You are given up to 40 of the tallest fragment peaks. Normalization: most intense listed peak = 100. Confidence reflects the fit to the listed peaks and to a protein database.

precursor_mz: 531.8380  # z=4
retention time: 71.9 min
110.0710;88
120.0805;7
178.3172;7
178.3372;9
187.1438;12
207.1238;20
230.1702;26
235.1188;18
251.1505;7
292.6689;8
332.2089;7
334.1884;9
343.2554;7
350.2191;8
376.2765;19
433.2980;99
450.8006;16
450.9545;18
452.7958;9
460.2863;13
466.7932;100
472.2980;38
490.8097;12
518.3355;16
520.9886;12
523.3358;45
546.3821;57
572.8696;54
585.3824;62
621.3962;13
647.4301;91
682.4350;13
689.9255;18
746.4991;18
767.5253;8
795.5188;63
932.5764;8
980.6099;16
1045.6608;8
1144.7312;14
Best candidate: (tmt)-IEIPIHIVPHVTIGK(tmt)
Conf.: 99%
Also possible: none
Mods: a TMT 6/10/11-plex tag on the N-terminus and a TMT 6/10/11-plex tag on K15
Formula: C95[13C]8H172N22[15N]2O23
Theoretical neutral mass: 2123.3236 Da
Error: -0.3 ppm
From protein: Lys-63-specific deubiquitinase BRCC36 (BRCC3, P46736)
Protein's organism: Homo sapiens
Measured neutral mass: 2123.323 Da
Order not fixed by the main ion series: none
Peak labels: 466.7932: b6²⁺, 433.2980: y2, 647.4301: y4, 110.0710: H immonium, 795.5188: b5, 585.3824: b3, 546.3821: y3, 572.8696: b8²⁺, 523.3358: b7²⁺, 472.2980: b2, 230.1702: cleaved tag, 207.1238: int(PH-CO), 376.2765: y1, 746.4991: y5, 235.1188: int(PH), 689.9255: b10²⁺, 980.6099: y7, 1144.7312: b8, 682.4350: b4, 621.3962: b9²⁺, 460.2863: b10³⁺, 490.8097: y7²⁺, 334.1884: int(VPH), 350.2191: int(HIV), 767.5253: a5, 932.5764: b6, 1045.6608: b7, 251.1505: int(IH), 343.2554: b1

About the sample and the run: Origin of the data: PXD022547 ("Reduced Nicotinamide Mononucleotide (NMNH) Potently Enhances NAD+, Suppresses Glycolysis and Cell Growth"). Sample: Homo sapiens. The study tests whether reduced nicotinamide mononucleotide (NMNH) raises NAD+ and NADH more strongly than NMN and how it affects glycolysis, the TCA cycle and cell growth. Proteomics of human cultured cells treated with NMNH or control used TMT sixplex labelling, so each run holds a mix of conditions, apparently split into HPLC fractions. Sample conditions: material: cultured cells. The enzyme used for digestion was trypsin. Instrument: Orbitrap Fusion Lumos, HCD.